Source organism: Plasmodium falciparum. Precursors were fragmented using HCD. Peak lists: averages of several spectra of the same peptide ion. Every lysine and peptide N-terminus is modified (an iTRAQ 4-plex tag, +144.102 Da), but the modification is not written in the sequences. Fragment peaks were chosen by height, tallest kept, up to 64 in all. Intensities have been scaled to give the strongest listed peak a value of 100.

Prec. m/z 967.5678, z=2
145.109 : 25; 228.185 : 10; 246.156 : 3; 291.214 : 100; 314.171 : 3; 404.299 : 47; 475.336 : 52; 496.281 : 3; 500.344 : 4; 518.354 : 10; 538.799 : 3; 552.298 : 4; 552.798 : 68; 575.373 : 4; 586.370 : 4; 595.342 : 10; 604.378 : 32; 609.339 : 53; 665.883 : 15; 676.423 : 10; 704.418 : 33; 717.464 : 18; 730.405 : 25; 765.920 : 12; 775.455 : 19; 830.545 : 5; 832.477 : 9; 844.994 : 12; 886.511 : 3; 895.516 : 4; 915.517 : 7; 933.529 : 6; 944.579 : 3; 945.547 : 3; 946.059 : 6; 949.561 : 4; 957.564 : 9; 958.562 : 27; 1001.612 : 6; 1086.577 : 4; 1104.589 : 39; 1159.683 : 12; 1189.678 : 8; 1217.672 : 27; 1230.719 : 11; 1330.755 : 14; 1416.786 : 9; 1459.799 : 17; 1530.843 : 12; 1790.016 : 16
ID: TKGEAGTGNIIEAIK
Conf.: almost certain, 99%
Mods: only the fixed ones | Molecular formula: C76[13C]9H148N21[15N]3O26 | Bond coverage: 13 of 14 | Order taken from the database: G8-N9
Explained peaks:
| m/z | ion |
|---|---|
| 145.109 | cleaved tag |
| 246.156 | b1 |
| 291.214 | y1 |
| 314.171 | IEA internal |
| 404.299 | y2 |
| 475.336 | y3 |
| 500.344 | b2-18 |
| 518.354 | b2 |
| 552.798 | b9^2 |
| 575.373 | b3 |
| 586.370 | y4-18 |
| 604.378 | y4 |
| 609.339 | b10^2 |
| 665.883 | b11^2 |
| 676.423 | a4 |
| 704.418 | b4 |
| 717.464 | y5 |
| 730.405 | b12^2 |
| 765.920 | b13^2 |
| 775.455 | b5 |
| 830.545 | y6 |
| 832.477 | b6 |
| 844.994 | y14^2 |
| 915.517 | b7-18 |
| 933.529 | b7 |
| 958.562 | precursor-18^2 |
| 1001.612 | y8 |
| 1086.577 | b9-18 |
| 1104.589 | b9 |
| 1159.683 | y10 |
| 1189.678 | a10 |
| 1217.672 | b10 |
| 1230.719 | y11 |
| 1330.755 | b11 |
| 1416.786 | y13 |
| 1459.799 | b12 |
| 1530.843 | b13 |